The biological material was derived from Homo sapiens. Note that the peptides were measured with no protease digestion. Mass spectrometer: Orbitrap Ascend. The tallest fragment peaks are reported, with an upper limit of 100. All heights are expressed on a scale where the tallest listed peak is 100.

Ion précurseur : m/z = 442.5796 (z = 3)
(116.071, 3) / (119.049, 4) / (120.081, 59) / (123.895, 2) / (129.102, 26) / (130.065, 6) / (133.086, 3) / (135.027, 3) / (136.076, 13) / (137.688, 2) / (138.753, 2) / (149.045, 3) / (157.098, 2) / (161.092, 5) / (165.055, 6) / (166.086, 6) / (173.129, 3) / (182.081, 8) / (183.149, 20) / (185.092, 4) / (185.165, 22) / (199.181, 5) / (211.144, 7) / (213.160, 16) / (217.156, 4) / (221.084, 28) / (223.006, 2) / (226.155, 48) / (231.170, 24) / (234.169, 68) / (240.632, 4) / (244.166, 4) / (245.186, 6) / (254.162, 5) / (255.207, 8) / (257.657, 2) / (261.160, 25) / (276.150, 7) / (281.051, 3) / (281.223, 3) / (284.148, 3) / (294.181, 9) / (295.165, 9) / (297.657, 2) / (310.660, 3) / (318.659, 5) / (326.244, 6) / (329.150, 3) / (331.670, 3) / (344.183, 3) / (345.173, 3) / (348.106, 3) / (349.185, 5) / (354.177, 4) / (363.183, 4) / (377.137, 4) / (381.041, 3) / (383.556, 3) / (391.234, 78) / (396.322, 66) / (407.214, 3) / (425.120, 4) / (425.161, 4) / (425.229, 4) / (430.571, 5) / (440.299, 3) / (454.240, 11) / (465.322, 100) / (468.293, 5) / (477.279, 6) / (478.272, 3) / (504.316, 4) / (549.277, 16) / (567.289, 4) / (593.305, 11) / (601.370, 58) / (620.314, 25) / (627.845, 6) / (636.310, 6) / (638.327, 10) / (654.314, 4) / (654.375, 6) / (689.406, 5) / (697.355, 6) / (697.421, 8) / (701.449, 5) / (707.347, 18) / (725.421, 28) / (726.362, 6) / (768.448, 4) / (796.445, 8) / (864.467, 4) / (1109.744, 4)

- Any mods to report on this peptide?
  The answer is no.

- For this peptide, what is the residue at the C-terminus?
  It is phenylalanine (F).

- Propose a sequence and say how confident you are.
  1. APREPSSPLPKF (confidence 99%)

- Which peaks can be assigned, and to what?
  m/z 391.234: y3+
m/z 120.081: Imm-F
m/z 601.370: y5+
m/z 620.314: b6-H2O+
m/z 707.347: b7-H2O+
m/z 454.240: b4+
m/z 638.327: b6+
m/z 294.181: y2+
m/z 276.150: b5++
m/z 627.845: y11++
m/z 166.086: y1+
m/z 504.316: y4+
m/z 363.183: b7++
m/z 567.289: internal PREPS
m/z 354.177: b7-H2O++
m/z 310.660: b6-H2O++

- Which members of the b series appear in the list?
  b4, b5, b6 and b7.

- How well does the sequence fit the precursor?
  The calculated m/z equals 442.5786; accordingly, the error equals +2.3 ppm.

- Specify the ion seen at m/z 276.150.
  You are looking at b5++ at m/z 276.150, which corresponds to the first 5 residues (APREP), charge 2+.

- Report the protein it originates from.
  Junctional sarcoplasmic reticulum protein 1 (JSRP1, Q96MG2), residues 168 to 179.